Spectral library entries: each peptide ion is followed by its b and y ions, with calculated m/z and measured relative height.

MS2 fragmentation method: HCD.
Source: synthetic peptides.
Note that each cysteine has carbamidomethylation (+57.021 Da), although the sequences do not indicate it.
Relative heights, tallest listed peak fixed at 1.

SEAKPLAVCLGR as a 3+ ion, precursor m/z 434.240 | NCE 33
505.255 | 1.000 <y4+>
345.224 | 0.390 <y3+>
604.324 | 0.310 <y5+>
697.388 | 0.310 <b7+>
885.497 | 0.260 <y8+>
217.082 | 0.240 <b2+>
232.140 | 0.240 <y2+>
675.361 | 0.230 <y6+>
443.252 | 0.140 <y8++>
175.119 | 0.130 <y1+>
253.131 | 0.090 <y4++>
626.351 | 0.070 <b6+>
788.445 | 0.060 <y7+>
796.456 | 0.050 <b8+>
288.119 | 0.040 <b3+>
302.665 | 0.040 <y5++>
416.214 | 0.030 <b4+>
349.198 | 0.020 <b7++>
507.300 | 0.020 <y9++>
513.267 | 0.010 <b5+>
542.818 | 0.010 <y10++>

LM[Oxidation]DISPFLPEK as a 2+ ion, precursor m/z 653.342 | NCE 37
373.208 | 1.000 <y3+>
376.154 | 0.350 <b3+>
261.127 | 0.180 <b2+>
730.413 | 0.140 <y6+>
147.113 | 0.120 <y1+>
486.292 | 0.120 <y4+>
817.445 | 0.120 <y7+>
276.155 | 0.100 <y2+>
1045.556 | 0.060 <y9+>
930.529 | 0.030 <y8+>
489.238 | 0.020 <b4+>
633.361 | 0.020 <y5+>
365.710 | 0.010 <y6++>

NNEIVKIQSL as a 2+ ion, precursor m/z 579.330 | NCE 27
687.440 | 1.000 <y6+>
358.136 | 0.800 <b3+>
229.093 | 0.700 <b2+>
800.524 | 0.620 <y7+>
219.134 | 0.520 <y2+>
588.372 | 0.510 <y5+>
929.567 | 0.390 <y8+>
471.220 | 0.290 <b4+>
939.526 | 0.200 <b8+>
132.102 | 0.130 <y1+>
570.288 | 0.130 <b5+>
811.467 | 0.120 <b7+>
347.193 | 0.100 <y3+>
460.277 | 0.070 <y4+>
1026.558 | 0.040 <b9+>
513.783 | 0.030 <b9++>
522.308 | 0.020 <y9++>
698.383 | 0.020 <b6+>
1043.609 | 0.010 <y9+>

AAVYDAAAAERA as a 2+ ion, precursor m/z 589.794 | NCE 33
937.437 | 1.000 <y9+>
774.374 | 0.900 <y8+>
659.347 | 0.680 <y7+>
588.310 | 0.610 <y6+>
517.273 | 0.500 <y5+>
242.150 | 0.490 <b3+>
143.081 | 0.340 <b2+>
446.236 | 0.280 <y4+>
1036.506 | 0.140 <y10+>
246.156 | 0.110 <y2+>
375.199 | 0.080 <y3+>
520.240 | 0.040 <b5+>
591.277 | 0.030 <b6+>
330.177 | 0.020 <y7++>
405.213 | 0.020 <b4+>
469.222 | 0.020 <y9++>
1107.543 | 0.010 <y11+>

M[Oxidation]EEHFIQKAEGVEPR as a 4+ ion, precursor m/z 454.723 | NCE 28
272.172 | 1.000 <y2+>
557.304 | 0.350 <y5+>
401.214 | 0.320 <y3+>
507.272 | 0.180 <y9++>
563.814 | 0.180 <y10++>
686.347 | 0.160 <y6+>
637.349 | 0.140 <y11++>
757.384 | 0.140 <y7+>
175.119 | 0.090 <y1+>
443.243 | 0.090 <y8++>
556.950 | 0.090 <y14+++>
470.921 | 0.070 <y12+++>
513.935 | 0.070 <y13+++>
500.283 | 0.060 <y4+>
543.187 | 0.060 <b4+>
885.479 | 0.050 <y8+>
136.589 | 0.040 <y2++>
425.235 | 0.040 <y11+++>
406.128 | 0.030 <b3+>
931.398 | 0.030 <b7+>
250.645 | 0.020 <y4++>
277.085 | 0.020 <b2+>
658.801 | 0.020 <b11++>
690.255 | 0.020 <b5+>
803.339 | 0.020 <b6+>
345.631 | 0.010 <b5++>
439.536 | 0.010 <b11+++>

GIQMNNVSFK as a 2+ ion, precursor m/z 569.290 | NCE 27
839.408 | 1.000 <y7+>
967.467 | 0.651 <y8+>
381.213 | 0.524 <y3+>
708.367 | 0.492 <y6+>
171.113 | 0.428 <b2+>
299.171 | 0.413 <b3+>
484.237 | 0.302 <y8++>
147.113 | 0.286 <y1+>
294.181 | 0.222 <y2+>
480.282 | 0.143 <y4+>
594.325 | 0.111 <y5+>
354.687 | 0.032 <y6++>
430.212 | 0.032 <b4+>
757.366 | 0.032 <b7+>
991.467 | 0.032 <b9+>
544.255 | 0.016 <b5+>

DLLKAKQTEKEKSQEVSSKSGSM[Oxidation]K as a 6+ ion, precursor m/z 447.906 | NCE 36
525.234 | 1.000 <y5+>
414.200 | 0.888 <y8++>
147.113 | 0.633 <y1+>
229.118 | 0.531 <b2+>
438.202 | 0.510 <y4+>
586.320 | 0.377 <b15+++>
463.734 | 0.286 <y9++>
263.121 | 0.255 <y5++>
370.684 | 0.255 <y7++>
327.168 | 0.235 <y6++>
381.180 | 0.224 <y3+>
294.148 | 0.173 <y2+>
827.393 | 0.153 <y8+>
514.293 | 0.112 <b9++>
543.305 | 0.112 <b14+++>
635.801 | 0.112 <y12++>
653.329 | 0.112 <y6+>
528.255 | 0.102 <y10++>
552.614 | 0.102 <y15+++>
738.374 | 0.102 <y20+++>
740.361 | 0.102 <y7+>
629.311 | 0.092 <y17+++>
699.848 | 0.082 <y13++>
671.997 | 0.071 <y18+++>
828.417 | 0.071 <y15++>
814.454 | 0.041 <b14++>
276.469 | 0.031 <y8+++>
342.202 | 0.031 <b3+>

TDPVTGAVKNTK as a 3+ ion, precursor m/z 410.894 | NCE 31
818.473 | 1.000 <y8+>
217.082 | 0.560 <b2+>
409.740 | 0.510 <y8++>
507.801 | 0.500 <y10++>
717.425 | 0.390 <y7+>
490.298 | 0.300 <y4+>
459.274 | 0.270 <y9++>
362.203 | 0.220 <y3+>
147.113 | 0.200 <y1+>
917.541 | 0.170 <y9+>
589.367 | 0.160 <y5+>
359.216 | 0.100 <y7++>
660.404 | 0.090 <y6+>
248.160 | 0.070 <y2+>
514.251 | 0.040 <b5+>
565.314 | 0.030 <y11++>
295.187 | 0.020 <y5++>
330.706 | 0.020 <y6++>
413.203 | 0.020 <b4+>

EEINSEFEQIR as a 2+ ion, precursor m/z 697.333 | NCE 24
1022.490 | 1.000 <y8+>
908.447 | 0.720 <y7+>
692.373 | 0.700 <y5+>
259.092 | 0.640 <b2+>
821.415 | 0.400 <y6+>
1135.574 | 0.350 <y9+>
545.304 | 0.310 <y4+>
568.291 | 0.240 <y9++>
175.119 | 0.210 <y1+>
416.262 | 0.180 <y3+>
372.177 | 0.150 <b3+>
288.203 | 0.130 <y2+>
511.749 | 0.080 <y8++>
486.219 | 0.060 <b4+>
573.251 | 0.050 <b5+>
702.294 | 0.040 <b6+>
454.727 | 0.020 <y7++>
849.362 | 0.020 <b7+>
1106.464 | 0.020 <b9+>
1219.548 | 0.020 <b10+>
978.405 | 0.010 <b8+>

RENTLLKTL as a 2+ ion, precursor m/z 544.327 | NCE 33
727.410 | 1.000 <b6+>
855.505 | 0.600 <b7+>
478.780 | 0.430 <b8++>
614.326 | 0.390 <b5+>
233.150 | 0.260 <y2+>
501.242 | 0.130 <b4+>
361.245 | 0.120 <y3+>
132.102 | 0.050 <y1+>
307.666 | 0.020 <b5++>
474.329 | 0.020 <y4+>
400.194 | 0.010 <b3+>